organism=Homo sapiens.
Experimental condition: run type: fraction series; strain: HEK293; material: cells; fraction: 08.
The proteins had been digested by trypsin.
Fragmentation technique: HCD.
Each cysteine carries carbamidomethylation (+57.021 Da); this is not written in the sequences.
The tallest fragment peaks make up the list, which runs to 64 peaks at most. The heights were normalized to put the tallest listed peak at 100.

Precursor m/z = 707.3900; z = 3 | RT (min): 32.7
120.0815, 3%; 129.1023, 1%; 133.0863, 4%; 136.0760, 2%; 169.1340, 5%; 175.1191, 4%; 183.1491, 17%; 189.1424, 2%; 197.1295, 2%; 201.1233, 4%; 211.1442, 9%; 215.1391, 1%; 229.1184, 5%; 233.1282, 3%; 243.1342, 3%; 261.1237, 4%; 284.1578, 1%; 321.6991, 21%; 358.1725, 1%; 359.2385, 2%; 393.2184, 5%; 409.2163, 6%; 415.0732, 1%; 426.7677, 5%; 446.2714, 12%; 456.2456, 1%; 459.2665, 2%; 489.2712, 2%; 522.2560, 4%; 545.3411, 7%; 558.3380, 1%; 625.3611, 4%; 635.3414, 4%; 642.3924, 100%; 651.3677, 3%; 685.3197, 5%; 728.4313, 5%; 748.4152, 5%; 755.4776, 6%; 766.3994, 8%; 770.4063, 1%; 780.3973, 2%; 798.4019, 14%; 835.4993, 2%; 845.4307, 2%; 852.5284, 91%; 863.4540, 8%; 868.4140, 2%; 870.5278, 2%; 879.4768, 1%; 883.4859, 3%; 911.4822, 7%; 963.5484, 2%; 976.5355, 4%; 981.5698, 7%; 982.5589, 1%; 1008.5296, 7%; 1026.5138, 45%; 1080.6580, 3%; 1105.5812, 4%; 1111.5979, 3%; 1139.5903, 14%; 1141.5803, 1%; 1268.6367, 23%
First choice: YPPPTELLDLQ(+0.98)PLPVSALR
Conf.: very high, 98%
Could also be: none in contention
Modified residues: deamidation on Q11; Chemical formula: C99H158N22O29; Explained intensity: 84%; Bond coverage: 14 of 18; Order not fixed by the main ion series: Y1-P2, P4-E6, A17-L18
Fragment matches:
Imm-Y 136.0760
int PV-CO 169.1340
y1 175.1191
int PL-CO 183.1491
int PV 197.1295
int LD-CO 201.1233
int PL 211.1442
int EL-CO 215.1391
int LD 229.1184
a2 233.1282
int EL 243.1342
b2 261.1237
int PVS 284.1578
y6++ 321.6991
b3 358.1725
y3 359.2385
y8++ 426.7677
y4 446.2714
int PPPTE 522.2560
y5 545.3411
y6-NH3 625.3611
int PPPTEL 635.3414
y6 642.3924
int PPTELL 651.3677
b6 685.3197
y7 755.4776
a7 770.4063
b7-H2O 780.3973
b7 798.4019
y8-NH3 835.4993
y8 852.5284
a8 883.4859
b8 911.4822
y9-H2O 963.5484
y9 981.5698
b9 1026.5138
a10 1111.5979
b10 1139.5903
b11 1268.6367